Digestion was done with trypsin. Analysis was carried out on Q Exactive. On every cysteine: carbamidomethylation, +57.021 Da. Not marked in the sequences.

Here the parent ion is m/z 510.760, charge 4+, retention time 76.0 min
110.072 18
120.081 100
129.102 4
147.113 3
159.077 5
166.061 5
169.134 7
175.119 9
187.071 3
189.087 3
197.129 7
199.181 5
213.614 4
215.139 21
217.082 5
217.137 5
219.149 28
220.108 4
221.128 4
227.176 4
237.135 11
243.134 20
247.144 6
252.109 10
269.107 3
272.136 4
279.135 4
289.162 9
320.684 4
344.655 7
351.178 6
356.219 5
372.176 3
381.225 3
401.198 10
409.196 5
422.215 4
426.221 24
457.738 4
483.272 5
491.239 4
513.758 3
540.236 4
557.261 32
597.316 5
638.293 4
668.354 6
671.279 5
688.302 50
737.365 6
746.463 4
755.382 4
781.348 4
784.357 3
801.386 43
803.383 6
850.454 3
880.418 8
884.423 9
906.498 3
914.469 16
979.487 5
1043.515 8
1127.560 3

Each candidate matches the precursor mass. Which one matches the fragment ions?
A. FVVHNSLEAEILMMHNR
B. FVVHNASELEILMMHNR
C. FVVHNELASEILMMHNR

B = FVVHNASELEILMMHNR. Count of matched b and y ions: 16 for A, 19 for B and 16 for C.

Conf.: near certain, 99%
Marked peaks:
175.119  y1
289.162  y2
426.221  y3
213.614  y3^2+
557.261  y4
279.135  y4^2+
688.302  y5
344.655  y5^2+
801.386  y6
401.198  y6^2+
914.469  y7
457.738  y7^2+
1043.515  y8
247.144  b2
483.272  b4
597.316  b5
668.354  b6
755.382  b7
884.423  b8
272.136  y2-NH3
409.196  y3-NH3
540.236  y4-NH3
671.279  y5-NH3
784.357  y6-NH3
219.149  a2
159.077  internal AS
189.087  internal SE-CO
199.181  internal IL-CO
215.139  internal EL-CO
217.082  internal SE
227.176  internal IL
237.135  internal VH
243.134  internal EL
252.109  internal HN
269.107  internal MH
351.178  internal VHN
356.219  internal LEI
372.176  internal ELE
422.215  internal VHNA
110.072  imm. H
120.081  imm. F